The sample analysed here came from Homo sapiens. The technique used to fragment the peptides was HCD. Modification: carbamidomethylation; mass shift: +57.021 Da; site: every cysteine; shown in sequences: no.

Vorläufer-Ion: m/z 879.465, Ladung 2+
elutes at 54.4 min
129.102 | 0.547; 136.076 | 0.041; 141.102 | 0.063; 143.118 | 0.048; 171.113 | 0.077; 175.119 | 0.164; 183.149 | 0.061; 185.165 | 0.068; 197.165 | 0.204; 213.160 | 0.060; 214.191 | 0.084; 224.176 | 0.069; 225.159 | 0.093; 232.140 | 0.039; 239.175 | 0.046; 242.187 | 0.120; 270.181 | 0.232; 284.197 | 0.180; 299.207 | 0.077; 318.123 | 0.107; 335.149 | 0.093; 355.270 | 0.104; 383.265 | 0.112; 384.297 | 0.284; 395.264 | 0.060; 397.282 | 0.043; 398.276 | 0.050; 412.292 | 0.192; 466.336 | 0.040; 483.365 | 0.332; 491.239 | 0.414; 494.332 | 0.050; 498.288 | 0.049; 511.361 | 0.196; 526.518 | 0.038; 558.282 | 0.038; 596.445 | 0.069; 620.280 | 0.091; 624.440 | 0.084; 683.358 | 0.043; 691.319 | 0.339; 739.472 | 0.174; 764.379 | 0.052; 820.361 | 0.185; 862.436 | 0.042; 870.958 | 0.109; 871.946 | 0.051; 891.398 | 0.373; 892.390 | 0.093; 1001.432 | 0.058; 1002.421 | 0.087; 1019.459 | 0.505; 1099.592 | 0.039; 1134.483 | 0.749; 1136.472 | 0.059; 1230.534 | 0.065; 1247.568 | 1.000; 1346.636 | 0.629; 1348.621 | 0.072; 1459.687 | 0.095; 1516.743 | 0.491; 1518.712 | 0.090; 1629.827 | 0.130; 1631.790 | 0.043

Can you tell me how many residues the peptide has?
16 residues long.

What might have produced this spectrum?
  KLGLVLDQAEAEGVCR	0.99

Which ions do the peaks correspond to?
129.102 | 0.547 n/a; 136.076 | 0.041 n/a; 141.102 | 0.063 n/a; 143.118 | 0.048 int. LG-CO; 171.113 | 0.077 int. LG; 175.119 | 0.164 y1; 183.149 | 0.061 n/a; 185.165 | 0.068 int. LV-CO; 197.165 | 0.204 n/a; 213.160 | 0.060 int. LV; 214.191 | 0.084 a2; 224.176 | 0.069 b2-H2O; 225.159 | 0.093 b2-NH3; 232.140 | 0.039 n/a; 239.175 | 0.046 n/a; 242.187 | 0.120 b2; 270.181 | 0.232 int. GLV; 284.197 | 0.180 int. LGL; 299.207 | 0.077 b3; 318.123 | 0.107 y2-NH3; 335.149 | 0.093 y2; 355.270 | 0.104 n/a; 383.265 | 0.112 int. LGLV; 384.297 | 0.284 a4; 395.264 | 0.060 b4-NH3; 397.282 | 0.043 n/a; 398.276 | 0.050 n/a; 412.292 | 0.192 b4; 466.336 | 0.040 n/a; 483.365 | 0.332 a5; 491.239 | 0.414 y4; 494.332 | 0.050 b5-NH3; 498.288 | 0.049 n/a; 511.361 | 0.196 b5; 526.518 | 0.038 n/a; 558.282 | 0.038 n/a; 596.445 | 0.069 a6; 620.280 | 0.091 y5; 624.440 | 0.084 b6; 683.358 | 0.043 n/a; 691.319 | 0.339 y6; 739.472 | 0.174 b7; 764.379 | 0.052 n/a; 820.361 | 0.185 y7; 862.436 | 0.042 n/a; 870.958 | 0.109 parent-NH3(2+); 871.946 | 0.051 n/a; 891.398 | 0.373 y8; 892.390 | 0.093 n/a; 1001.432 | 0.058 n/a; 1002.421 | 0.087 n/a; 1019.459 | 0.505 y9; 1099.592 | 0.039 n/a; 1134.483 | 0.749 y10; 1136.472 | 0.059 n/a; 1230.534 | 0.065 y11-NH3; 1247.568 | 1.000 y11; 1346.636 | 0.629 y12; 1348.621 | 0.072 n/a; 1459.687 | 0.095 n/a; 1516.743 | 0.491 y14; 1518.712 | 0.090 n/a; 1629.827 | 0.130 y15; 1631.790 | 0.043 n/a

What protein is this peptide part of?
Calcyphosin (CAPS, Q13938), residues 138 to 153.

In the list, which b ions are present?
b2, b3, b4, b5, b6 and b7.

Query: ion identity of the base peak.
The peak at m/z 1247.568 is y11: the last 11 residues (LDQAEAEGVCR), charge 1+.